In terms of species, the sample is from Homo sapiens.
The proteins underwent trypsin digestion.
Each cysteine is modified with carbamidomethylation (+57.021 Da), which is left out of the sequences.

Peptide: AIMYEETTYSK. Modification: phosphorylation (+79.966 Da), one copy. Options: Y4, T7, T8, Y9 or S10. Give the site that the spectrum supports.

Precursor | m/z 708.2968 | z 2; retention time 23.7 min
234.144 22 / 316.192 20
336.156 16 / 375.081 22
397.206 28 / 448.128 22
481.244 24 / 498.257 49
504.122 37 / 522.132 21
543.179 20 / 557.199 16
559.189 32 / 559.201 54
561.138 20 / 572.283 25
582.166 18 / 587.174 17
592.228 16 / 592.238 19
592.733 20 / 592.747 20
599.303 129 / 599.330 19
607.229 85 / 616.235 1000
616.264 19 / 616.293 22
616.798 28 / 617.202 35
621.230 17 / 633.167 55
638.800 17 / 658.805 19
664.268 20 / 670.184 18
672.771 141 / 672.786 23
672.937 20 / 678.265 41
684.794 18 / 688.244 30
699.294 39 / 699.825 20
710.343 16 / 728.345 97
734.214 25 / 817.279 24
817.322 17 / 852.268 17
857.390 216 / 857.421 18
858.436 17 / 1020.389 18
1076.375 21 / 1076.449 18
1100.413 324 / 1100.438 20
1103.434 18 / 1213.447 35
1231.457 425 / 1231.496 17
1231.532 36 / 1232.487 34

The modified residue is Y4: AIMY[+79.9663]EETTYSK. Y4 fits y5 at 599.303, y6 at 728.345 and y7 at 857.390; the alternative, T7, fails to. Y4 accounts for y5 at 599.303, y6 at 728.345 and y7 at 857.390, which T8 cannot do. Placement on Y4 fits y5 at 599.303, y6 at 728.345 and y7 at 857.390; placement on Y9 does not.

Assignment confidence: 99%
What each peak is:
- 234.144: y2
- 397.206: y3
- 498.257: y4
- 504.122: internal MY[+79.9663]E
- 559.201: b4
- 599.303: y5
- 607.229: y9-18^2+
- 616.235: y9^2+
- 617.202: internal IMY[+79.9663]E
- 633.167: internal MY[+79.9663]EE
- 664.268: y10-17^2+
- 672.771: y10^2+
- 688.244: b5
- 699.294: precursor-18^2+
- 710.343: y6-18
- 728.345: y6
- 817.279: b6
- 857.390: y7
- 1100.413: y8
- 1213.447: y9-18
- 1231.457: y9